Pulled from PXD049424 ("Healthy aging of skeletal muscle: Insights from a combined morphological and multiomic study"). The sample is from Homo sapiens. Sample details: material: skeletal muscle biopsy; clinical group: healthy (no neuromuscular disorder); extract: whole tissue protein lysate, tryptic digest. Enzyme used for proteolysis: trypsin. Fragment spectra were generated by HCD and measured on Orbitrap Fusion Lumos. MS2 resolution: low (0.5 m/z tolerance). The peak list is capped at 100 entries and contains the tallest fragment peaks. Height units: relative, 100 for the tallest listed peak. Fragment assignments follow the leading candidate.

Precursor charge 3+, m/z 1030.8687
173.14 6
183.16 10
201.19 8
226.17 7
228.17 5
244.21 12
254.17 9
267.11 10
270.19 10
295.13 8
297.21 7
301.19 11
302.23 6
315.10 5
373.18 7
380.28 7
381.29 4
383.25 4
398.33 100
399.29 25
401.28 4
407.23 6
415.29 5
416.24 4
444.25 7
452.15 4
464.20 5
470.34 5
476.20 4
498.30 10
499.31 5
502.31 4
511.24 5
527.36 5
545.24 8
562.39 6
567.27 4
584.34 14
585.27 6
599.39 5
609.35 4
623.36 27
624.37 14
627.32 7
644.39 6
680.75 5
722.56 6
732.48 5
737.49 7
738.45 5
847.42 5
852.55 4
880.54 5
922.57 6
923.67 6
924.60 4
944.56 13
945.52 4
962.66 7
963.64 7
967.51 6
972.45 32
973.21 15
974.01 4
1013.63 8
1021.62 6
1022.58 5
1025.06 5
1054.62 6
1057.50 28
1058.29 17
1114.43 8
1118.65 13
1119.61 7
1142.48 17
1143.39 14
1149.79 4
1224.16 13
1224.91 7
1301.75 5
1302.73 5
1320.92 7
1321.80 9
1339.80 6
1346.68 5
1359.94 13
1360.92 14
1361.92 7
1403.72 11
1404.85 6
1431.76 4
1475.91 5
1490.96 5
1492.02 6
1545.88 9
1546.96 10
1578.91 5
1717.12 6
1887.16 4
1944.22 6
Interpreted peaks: y3 at 301.19 | y4 at 398.33 | y5 at 527.36 | y6 at 624.37 | y8 at 852.55 | y9 at 923.67 | y13 at 1360.92 | y14 at 1475.91 | y15 at 1546.96 | y19 at 1944.22 | y19(2+) at 972.45 | y21(2+) at 1057.50 | y22(2+) at 1114.43 | y23(2+) at 1142.48 | y24(2+) at 1224.16 | b2 at 201.19 | b4 at 401.28 | b6 at 644.39 | y4-18 at 380.28 | y19-18(2+) at 963.64 | b2-18 at 183.16 | b3-18 at 254.17 | b4-18 at 383.25 | b5-17 at 498.30 | b6-17 at 627.32 | b8-17 at 847.42 | a2 at 173.14 | a3 at 244.21 | y4 13C at 399.29 | b5-17 13C at 499.31 | y9 13C at 924.60 | y13 13C at 1361.92
Peptide matches:
1. VTAENEYGIGLPAQTADPIKVAEVPQ[+0.9840]PPGK - 80%
2. VTAENEYGIGLPAQ[+0.9840]TADPIKVAEVPQPPGK - 10%
3. something unlisted - 10%